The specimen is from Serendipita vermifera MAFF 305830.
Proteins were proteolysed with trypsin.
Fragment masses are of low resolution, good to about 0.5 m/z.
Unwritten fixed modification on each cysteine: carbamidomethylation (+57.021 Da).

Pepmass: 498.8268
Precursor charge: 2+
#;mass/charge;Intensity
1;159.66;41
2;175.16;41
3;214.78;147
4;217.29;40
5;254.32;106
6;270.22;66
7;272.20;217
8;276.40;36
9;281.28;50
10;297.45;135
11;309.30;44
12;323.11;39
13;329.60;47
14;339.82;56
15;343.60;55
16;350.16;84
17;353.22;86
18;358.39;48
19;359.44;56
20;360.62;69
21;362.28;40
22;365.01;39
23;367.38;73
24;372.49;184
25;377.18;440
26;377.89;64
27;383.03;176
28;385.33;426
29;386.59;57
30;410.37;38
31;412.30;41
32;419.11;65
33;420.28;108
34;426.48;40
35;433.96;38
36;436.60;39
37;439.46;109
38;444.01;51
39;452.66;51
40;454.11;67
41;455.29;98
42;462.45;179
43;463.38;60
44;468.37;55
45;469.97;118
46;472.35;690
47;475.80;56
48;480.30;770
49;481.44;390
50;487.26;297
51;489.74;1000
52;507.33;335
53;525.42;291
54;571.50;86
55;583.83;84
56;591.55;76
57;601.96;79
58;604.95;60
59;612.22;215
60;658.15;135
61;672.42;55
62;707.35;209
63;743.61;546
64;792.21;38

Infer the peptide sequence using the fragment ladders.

With m/z 498.8268 and charge 2+, the precursor has a neutral mass of 995.639 Da.

From the C-terminus, the y series, with water plus one proton (19.018) as its origin:
y1 175.16: +156.14 = R
y2 272.20: +97.04 = P
y3 385.33: +113.13 = L/I
y4 472.35: +87.02 = S
From the last y ion to the whole peptide (MH+): 524.30 = a gap (residues unknown)

With a proton (1.007) as the starting point, the b ladder from the N-terminus reads:
b? 412.30: +411.29 = a gap (residues unknown)
b? 525.42: +113.12 = L/I

These steps get as far as [gap 411.29]LSLPR, leaving the gaps open. Each L may be isoleucine.

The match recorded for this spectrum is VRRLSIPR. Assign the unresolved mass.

VRR accounts for the 411.29 gap (calc. 411.271).
Total: 995.635 Da calculated, 995.639 Da from the precursor.

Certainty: 0.95
Assignments:
175.16  y1
272.20  y2
385.33  y3
472.35  y4
412.30  b3
525.42  b4
367.38  y3-H2O
455.29  y4-NH3
507.33  b4-H2O
489.74  prec-H2O(2+)